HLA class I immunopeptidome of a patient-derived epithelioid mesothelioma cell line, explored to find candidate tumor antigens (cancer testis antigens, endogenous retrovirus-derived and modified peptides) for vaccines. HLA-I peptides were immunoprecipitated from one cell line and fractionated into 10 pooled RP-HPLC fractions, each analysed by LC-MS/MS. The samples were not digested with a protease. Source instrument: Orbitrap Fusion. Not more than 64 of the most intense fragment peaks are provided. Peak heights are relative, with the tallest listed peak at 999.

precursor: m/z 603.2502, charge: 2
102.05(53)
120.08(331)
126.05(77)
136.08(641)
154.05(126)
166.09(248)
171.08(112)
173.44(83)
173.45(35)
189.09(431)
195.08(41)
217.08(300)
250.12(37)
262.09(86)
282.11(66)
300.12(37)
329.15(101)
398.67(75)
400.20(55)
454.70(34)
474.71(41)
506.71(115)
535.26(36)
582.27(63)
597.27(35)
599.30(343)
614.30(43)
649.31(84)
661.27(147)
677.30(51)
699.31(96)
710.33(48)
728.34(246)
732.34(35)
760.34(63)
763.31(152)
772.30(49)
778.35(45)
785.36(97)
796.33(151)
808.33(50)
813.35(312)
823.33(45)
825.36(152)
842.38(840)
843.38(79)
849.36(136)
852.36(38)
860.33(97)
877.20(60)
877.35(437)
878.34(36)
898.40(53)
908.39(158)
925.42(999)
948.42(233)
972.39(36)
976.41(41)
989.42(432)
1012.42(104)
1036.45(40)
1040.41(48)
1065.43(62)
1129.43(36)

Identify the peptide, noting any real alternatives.
SEM(+15.99)NERNYF (0.99)

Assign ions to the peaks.
166.09 [y1] | 329.15 [y2] | 599.30 [y4] | 728.34 [y5] | 842.38 [y6] | 989.42 [y7] | 217.08 [b2] | 763.31 [b6] | 877.35 [b7] | 1040.41 [b8] | 582.27 [y4-NH3] | 710.33 [y5-H2O] | 825.36 [y6-NH3] | 925.42 [y7-CH4SO] | 972.39 [y7-NH3] | 300.12 [b3-CH4SO] | 699.31 [b6-CH4SO] | 813.35 [b7-CH4SO] | 860.33 [b7-NH3] | 976.41 [b8-CH4SO] | 189.09 [a2] | 849.36 [a7] | 1012.42 [a8] | 262.09 [internal M(+15.99)N] | 400.20 [internal NER] | 102.05 [E immonium] | 120.08 [F immonium] | 136.08 [Y immonium]

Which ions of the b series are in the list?
b2, b6, b7 and b8.